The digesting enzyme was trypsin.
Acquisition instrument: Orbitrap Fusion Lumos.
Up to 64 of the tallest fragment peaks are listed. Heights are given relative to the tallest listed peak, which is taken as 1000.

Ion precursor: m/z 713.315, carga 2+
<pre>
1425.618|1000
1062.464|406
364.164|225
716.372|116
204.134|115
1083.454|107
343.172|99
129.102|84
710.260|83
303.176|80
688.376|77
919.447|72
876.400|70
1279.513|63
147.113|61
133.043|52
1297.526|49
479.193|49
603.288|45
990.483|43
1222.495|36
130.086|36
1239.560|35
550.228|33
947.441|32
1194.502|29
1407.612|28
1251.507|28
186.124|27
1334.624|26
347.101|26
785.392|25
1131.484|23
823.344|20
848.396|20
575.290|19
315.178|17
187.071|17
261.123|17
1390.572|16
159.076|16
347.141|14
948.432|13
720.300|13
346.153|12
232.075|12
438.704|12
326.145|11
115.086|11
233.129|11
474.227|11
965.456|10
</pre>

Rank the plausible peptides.
GERPYIC[Carbamidomethyl]ADC[Carbamidomethyl]GK
Certainty: confident

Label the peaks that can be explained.
129.102: y1-H2O | 130.086: y1-NH3 | 133.043: Imm-C(cam) | 147.113: y1 | 159.076: a2 | 186.124: y2-H2O | 187.071: b2 | 204.134: y2 | 232.075: int(C[Carbamidomethyl]A) | 233.129: int(PY-CO) | 261.123: int(PY) | 315.178: a3 | 326.145: b3-NH3 | 343.172: b3 | 346.153: y3-H2O | 347.101: int(C[Carbamidomethyl]AD) | 347.141: y3-NH3 | 364.164: y3 | 438.704: b7^2 | 474.227: b8^2 | 479.193: y4 | 550.228: y5 | 575.290: a5 | 603.288: b5 | 688.376: a6 | 710.260: y6 | 716.372: b6 | 720.300: int(PYIC[Carbamidomethyl]AD) | 823.344: y7 | 876.400: b7 | 919.447: a8 | 947.441: b8 | 1062.464: b9 | 1083.454: y9 | 1194.502: a10 | 1222.495: b10 | 1239.560: y10 | 1279.513: b11 | 1425.618: p

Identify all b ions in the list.
b2, b3, b5, b6, b7, b8, b9, b10 and b11.

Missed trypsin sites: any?
Zero missed sites.

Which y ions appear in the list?
y1, y2, y3, y4, y5, y6, y7, y9 and y10.

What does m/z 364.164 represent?
The annotation at m/z 364.164 is y3, which stands for the last 3 residues (CGK), charge 1+.